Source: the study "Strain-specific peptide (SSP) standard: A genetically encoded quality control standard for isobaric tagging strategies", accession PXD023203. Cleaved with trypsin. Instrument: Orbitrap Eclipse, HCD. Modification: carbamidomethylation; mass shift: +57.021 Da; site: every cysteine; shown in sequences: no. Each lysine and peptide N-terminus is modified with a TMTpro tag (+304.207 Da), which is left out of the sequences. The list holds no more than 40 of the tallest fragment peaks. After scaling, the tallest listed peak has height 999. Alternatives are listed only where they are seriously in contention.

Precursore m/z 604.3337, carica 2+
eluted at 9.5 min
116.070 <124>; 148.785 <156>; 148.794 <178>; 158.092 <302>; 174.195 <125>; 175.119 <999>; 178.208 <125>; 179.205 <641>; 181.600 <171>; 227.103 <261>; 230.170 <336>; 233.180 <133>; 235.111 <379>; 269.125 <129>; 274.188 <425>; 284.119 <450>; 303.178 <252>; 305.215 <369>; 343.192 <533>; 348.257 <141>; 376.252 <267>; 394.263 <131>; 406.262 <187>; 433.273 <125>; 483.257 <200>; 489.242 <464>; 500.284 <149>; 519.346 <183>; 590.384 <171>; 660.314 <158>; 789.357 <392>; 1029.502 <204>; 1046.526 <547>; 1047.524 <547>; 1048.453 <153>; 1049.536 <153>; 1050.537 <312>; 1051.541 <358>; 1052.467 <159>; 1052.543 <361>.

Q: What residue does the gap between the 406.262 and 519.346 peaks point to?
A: Measured gap 113.084 versus residue mass 113.084: a match to leucine or isoleucine (L/I).

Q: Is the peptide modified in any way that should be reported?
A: No.

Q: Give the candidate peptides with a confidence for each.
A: TIAEGQER (very strong, 98%)

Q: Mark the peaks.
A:
175.119  y1
489.242  y4
305.215  tag ion
158.092  y1-NH3
406.262  b1
519.346  b2
590.384  b3

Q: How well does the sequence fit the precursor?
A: The calculated m/z equals 604.3337; accordingly, the error equals 0.0 ppm.